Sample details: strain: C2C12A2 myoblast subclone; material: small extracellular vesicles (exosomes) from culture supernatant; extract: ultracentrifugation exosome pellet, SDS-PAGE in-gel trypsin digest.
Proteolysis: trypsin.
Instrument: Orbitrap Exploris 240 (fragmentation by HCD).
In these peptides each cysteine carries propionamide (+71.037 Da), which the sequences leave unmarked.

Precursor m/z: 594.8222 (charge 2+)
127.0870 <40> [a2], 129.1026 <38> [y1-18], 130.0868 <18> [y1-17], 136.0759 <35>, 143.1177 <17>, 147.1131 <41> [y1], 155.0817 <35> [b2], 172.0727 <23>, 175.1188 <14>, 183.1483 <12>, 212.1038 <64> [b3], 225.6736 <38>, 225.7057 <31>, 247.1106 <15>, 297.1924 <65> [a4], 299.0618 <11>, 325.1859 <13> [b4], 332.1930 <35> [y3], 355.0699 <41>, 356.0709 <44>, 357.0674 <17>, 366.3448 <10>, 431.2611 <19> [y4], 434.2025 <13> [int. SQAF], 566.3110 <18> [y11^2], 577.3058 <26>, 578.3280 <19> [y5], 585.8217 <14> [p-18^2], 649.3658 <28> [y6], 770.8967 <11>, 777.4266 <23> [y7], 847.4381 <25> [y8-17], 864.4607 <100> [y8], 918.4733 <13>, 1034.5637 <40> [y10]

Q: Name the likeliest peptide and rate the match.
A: GPGLSQAFVGQK (99%)

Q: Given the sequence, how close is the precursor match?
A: Theoretical m/z 594.8222; mass error 0.0 ppm.

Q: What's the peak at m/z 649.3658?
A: Peak m/z 649.3658 -> y6: the last 6 residues (AFVGQK), charge 1+.

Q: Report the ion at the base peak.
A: m/z 864.4607 = y8; the last 8 residues (SQAFVGQK), charge 1+.

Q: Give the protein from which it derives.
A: Filamin-C (Flnc, Q8VHX6), residues 2643 to 2654.